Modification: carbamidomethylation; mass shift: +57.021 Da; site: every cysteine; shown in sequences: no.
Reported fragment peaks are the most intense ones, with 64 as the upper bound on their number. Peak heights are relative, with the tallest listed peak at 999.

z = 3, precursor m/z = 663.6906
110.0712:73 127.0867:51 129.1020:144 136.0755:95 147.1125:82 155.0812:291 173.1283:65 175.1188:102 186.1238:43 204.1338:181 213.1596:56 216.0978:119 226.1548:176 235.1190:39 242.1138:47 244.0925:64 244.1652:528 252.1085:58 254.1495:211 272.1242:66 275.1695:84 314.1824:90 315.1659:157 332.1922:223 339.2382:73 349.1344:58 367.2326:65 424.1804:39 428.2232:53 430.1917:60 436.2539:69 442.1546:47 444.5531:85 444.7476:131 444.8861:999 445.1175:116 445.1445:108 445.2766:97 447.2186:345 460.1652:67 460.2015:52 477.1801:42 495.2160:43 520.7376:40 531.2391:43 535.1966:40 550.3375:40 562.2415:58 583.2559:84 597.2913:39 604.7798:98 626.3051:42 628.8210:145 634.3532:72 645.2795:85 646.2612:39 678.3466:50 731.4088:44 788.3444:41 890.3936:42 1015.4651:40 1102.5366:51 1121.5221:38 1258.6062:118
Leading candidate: PGVLINHPQGQDVYAGVPK (confidence 45%); or PGVIINHPQGQDVYAGVPK (confidence 45%)
These differ only by I and L, which have the same mass.
Observed mass: 1988.050 Da
Interpreted peaks for the first candidate: 110.0712 -> H immonium; 127.0867 -> a2; 129.1020 -> y1-H2O; 136.0755 -> Y immonium; 147.1125 -> y1; 155.0812 -> b2; 226.1548 -> a3; 244.1652 -> y2; 254.1495 -> b3; 339.2382 -> a4; 367.2326 -> b4; 628.8210 -> b12^2; 634.3532 -> y6

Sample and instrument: Sample organism: Momordica cochinchinensis. Sample conditions: material: seed; extract: purified legumain fraction, SDS-PAGE gel band. Cleavage enzyme: trypsin. Acquisition details: instrument LTQ Orbitrap Elite, fragmentation HCD.